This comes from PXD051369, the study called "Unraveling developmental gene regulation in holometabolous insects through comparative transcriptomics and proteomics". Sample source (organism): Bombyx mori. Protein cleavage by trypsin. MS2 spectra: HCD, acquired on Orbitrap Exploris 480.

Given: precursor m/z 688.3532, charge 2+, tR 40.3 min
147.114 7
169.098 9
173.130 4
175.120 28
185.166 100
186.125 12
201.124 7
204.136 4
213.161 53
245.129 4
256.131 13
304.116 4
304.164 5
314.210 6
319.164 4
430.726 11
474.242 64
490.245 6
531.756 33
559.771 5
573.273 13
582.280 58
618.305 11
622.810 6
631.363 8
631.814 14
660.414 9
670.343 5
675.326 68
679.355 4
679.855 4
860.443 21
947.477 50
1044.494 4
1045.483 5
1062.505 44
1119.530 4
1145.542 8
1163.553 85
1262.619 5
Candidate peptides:
1. IVTNSK(cm)GGAWER (prob. 0.70)
Precursor neutral mass: 1374.692 Da
Interpreted peaks: int(VT-CO) (173.130), y1+ (175.120), a2+ (185.166), int(VT) (201.124), b2+ (213.161), y2+ (304.164), b3+ (314.210), y3+ (490.245), y9++ (531.756), y10-H2O++ (573.273), y10++ (582.280), y5+ (618.305), y11-H2O++ (622.810), y11++ (631.814), y6+ (675.326), precursor-H2O++ (679.355), precursor-H2O++ 13C (679.855), y9-H2O+ (1044.494), y9-NH3+ (1045.483), y9+ (1062.505), y10-H2O+ (1145.542), y10+ (1163.553), y11+ (1262.619)